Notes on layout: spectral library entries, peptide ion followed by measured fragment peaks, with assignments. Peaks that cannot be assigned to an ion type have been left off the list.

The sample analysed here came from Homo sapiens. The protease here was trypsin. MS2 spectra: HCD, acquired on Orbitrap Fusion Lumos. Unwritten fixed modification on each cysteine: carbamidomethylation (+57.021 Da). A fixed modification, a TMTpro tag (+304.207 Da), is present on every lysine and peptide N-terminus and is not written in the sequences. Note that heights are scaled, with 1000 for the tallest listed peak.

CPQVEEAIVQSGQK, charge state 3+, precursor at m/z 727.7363
{330.13, 226} "internal EEA"
{358.16, 143} "internal VEE"
{417.24, 136} "y5-H2O 2+"
{451.32, 797} "y1"
{465.24, 1000} "b1"
{562.35, 142} "y2-NH3"
{579.38, 206} "y2"
{636.40, 756} "y3"
{690.36, 906} "b3"
{723.43, 841} "y4"
{789.42, 795} "b4"
{834.47, 267} "y5-NH3"
{851.49, 496} "y5"
{918.47, 233} "b5"
{950.56, 379} "y6"
{1047.51, 263} "b6"
{1118.55, 774} "b7"
{1231.63, 233} "b8"
Probability: 0.99